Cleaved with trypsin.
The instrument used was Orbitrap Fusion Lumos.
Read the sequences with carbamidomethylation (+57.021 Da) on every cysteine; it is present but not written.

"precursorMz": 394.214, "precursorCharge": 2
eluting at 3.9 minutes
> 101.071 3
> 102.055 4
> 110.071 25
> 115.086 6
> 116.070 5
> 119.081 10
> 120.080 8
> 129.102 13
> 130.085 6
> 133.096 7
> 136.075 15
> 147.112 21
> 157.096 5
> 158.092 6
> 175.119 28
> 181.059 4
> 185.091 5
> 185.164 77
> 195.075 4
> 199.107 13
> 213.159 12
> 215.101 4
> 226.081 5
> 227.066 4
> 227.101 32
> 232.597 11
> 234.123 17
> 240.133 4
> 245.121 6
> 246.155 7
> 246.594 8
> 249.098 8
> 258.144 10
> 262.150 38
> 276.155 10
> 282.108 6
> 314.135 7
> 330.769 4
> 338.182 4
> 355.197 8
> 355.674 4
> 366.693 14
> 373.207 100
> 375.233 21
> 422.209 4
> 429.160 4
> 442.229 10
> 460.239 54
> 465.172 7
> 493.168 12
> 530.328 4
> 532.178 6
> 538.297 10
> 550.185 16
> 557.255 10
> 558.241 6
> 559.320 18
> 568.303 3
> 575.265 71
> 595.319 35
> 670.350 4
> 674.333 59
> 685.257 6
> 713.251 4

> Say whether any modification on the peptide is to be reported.
No, there is none to report.

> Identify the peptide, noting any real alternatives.
IVDSPEK (firm, 99%)

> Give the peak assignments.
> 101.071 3 ?
> 102.055 4 Imm-E
> 110.071 25 ?
> 115.086 6 ?
> 116.070 5 ?
> 119.081 10 ?
> 120.080 8 ?
> 129.102 13 y_1-H2O
> 130.085 6 y_1-NH3
> 133.096 7 ?
> 136.075 15 ?
> 147.112 21 y_1
> 157.096 5 int(SP-CO)
> 158.092 6 ?
> 175.119 28 ?
> 181.059 4 ?
> 185.091 5 int(SP)
> 185.164 77 a_2
> 195.075 4 ?
> 199.107 13 int(PE-CO)
> 213.159 12 b_2
> 215.101 4 int(VD)
> 226.081 5 ?
> 227.066 4 ?
> 227.101 32 int(PE)
> 232.597 11 ?
> 234.123 17 ?
> 240.133 4 ?
> 245.121 6 ?
> 246.155 7 ?
> 246.594 8 ?
> 249.098 8 ?
> 258.144 10 y_2-H2O
> 262.150 38 ?
> 276.155 10 y_2
> 282.108 6 ?
> 314.135 7 int(SPE)
> 330.769 4 ?
> 338.182 4 ?
> 355.197 8 y_3-H2O
> 355.674 4 ?
> 366.693 14 ?
> 373.207 100 y_3
> 375.233 21 ?
> 422.209 4 ?
> 429.160 4 int(DSPE)
> 442.229 10 y_4-H2O
> 460.239 54 y_4
> 465.172 7 ?
> 493.168 12 ?
> 530.328 4 ?
> 532.178 6 ?
> 538.297 10 ?
> 550.185 16 ?
> 557.255 10 y_5-H2O
> 558.241 6 y_5-NH3
> 559.320 18 ?
> 568.303 3 ?
> 575.265 71 y_5
> 595.319 35 ?
> 670.350 4 ?
> 674.333 59 y_6
> 685.257 6 ?
> 713.251 4 ?

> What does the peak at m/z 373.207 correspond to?
The m/z 373.207 peak is y_3, meaning the last 3 residues (PEK), charge 1+.

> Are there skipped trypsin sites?
Count: 0.

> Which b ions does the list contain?
b2.